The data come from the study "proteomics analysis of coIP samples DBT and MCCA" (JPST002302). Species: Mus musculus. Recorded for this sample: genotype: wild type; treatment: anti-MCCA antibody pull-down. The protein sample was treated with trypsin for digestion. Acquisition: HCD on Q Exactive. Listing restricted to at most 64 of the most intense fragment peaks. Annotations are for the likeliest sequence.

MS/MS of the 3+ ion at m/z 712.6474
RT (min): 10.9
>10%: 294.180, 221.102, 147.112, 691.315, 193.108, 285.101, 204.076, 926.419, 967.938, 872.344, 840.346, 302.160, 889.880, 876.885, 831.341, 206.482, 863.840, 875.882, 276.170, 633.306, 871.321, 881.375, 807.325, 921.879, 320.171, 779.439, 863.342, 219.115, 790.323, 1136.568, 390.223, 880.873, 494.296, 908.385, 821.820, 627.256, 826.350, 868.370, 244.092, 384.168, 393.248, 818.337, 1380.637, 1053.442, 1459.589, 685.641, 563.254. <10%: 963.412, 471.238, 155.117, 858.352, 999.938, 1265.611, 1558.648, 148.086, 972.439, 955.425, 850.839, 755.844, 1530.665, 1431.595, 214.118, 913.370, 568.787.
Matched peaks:
y(1) +K: 147.112
y(2) +F: 294.180
y(3) +V: 393.248
y(4) +T: 494.296
y(6) +RE: 779.439
y(6)^2: 390.223
y(9) +NQD: 1136.568
y(9)^2: 568.787
y(10) +E: 1265.611
y(10)^2: 633.306
y(11) +D: 1380.637
y(14)^2 +NEE: 876.885
y(15)^2 +V: 926.419
y(16)^2 +M[+15.9949]: 999.938
b(2) +HM[+15.9949]: 285.101
b(3) +V: 384.168
b(5) +NE: 627.256
b(7) +ED: 871.321
b(13)^2: 821.820
b(14)^2 +T: 872.344
b(15)^2 +V: 921.879
y(2)-H2O: 276.170
y(14)-NH3^2: 868.370
y(16)-CH4SO^2: 967.938
b(2)-CH4SO: 221.102
b(3)-CH4SO: 320.171
b(5)-CH4SO: 563.254
b(7)-CH4SO: 807.325
b(14)-H2O^2: 863.342
b(14)-NH3^2: 863.840
b(15)-NH3^2: 913.370
prec-CH4SO^3: 691.315
int. VN: 214.118
int. NE: 244.092
Peptide call: HM[+15.9949]VNEEDENQDRETVFK
Chance of being right: 99%
Modifications: oxidation on M2
Calculated mass: 2134.9226 Da
Precursor error: -1.0 ppm
Matched intensity: 63%
Bonds covered: 12 of 16
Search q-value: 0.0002
Residues whose order the peaks leave open: N4-E5, N9-D11, R12-E13